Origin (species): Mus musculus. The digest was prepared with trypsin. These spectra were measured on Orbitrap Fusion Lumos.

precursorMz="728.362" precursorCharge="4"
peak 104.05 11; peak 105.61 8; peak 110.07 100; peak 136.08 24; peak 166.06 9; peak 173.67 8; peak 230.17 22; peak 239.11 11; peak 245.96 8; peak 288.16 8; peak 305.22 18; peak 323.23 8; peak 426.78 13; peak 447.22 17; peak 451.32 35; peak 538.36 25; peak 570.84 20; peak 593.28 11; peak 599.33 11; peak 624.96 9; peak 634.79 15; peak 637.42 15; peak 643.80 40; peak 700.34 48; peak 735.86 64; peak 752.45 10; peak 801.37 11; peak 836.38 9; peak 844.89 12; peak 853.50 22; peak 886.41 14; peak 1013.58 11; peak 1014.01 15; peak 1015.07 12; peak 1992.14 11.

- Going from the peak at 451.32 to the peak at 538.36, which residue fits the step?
  The spacing comes out at 87.04. That corresponds to serine (S), residue mass 87.03.

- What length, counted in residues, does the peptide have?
  It contains 20 residues.

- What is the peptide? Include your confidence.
  [+304.2071]-SRDDDYETIAMSTMHTDVSK[+304.2071] - 0.99

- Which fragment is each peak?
  immonium M 104.05, immonium H 110.07, immonium Y 136.08, internal HT 239.11, intact tag 305.22, b5++ 447.22, y1 451.32, y2 538.36, b7++ 593.28, b8-H2O++ 634.79, y3 637.42, b8++ 643.80, b9++ 700.34, b10++ 735.86, y4 752.45, b11++ 801.37, b12-NH3++ 836.38, b12++ 844.89, y5 853.50, b13-H2O++ 886.41

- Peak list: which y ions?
  y1, y2, y3, y4 and y5.

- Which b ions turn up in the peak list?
  b5, b7, b8, b9, b10, b11 and b12.

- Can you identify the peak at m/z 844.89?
  You are looking at b12++ at m/z 844.89, which corresponds to the first 12 residues (SRDDDYETIAMS), charge 2+.